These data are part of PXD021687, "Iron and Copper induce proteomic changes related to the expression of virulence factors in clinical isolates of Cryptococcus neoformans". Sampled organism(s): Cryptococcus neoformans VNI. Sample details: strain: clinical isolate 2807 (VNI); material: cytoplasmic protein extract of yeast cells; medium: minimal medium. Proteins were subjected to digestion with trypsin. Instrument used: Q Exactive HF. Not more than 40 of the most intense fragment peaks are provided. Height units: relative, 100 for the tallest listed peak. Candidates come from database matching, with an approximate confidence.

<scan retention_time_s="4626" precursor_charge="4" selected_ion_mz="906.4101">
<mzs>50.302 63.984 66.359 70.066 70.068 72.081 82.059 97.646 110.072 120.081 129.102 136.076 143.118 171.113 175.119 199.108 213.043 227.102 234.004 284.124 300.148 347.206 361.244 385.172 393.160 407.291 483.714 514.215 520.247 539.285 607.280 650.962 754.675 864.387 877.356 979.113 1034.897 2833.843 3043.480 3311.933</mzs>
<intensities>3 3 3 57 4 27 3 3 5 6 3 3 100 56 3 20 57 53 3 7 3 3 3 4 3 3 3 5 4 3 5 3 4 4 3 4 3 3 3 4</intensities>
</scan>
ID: AVPEGTESTPTTFTKDEIDQHFNGSYYSGSNSR
Confidence: 0.60
Alternative assignments: n/a
Peak labels: 70.066 [Imm-P], 72.081 [Imm-V], 110.072 [Imm-H], 120.081 [Imm-F], 136.076 [Imm-Y], 143.118 [a2], 171.113 [b2], 175.119 [y1], 199.108 [int TP], 227.102 [int PE], 284.124 [int PEG], 385.172 [int PEGT], 514.215 [int PEGTE], 520.247 [y5], 607.280 [y6]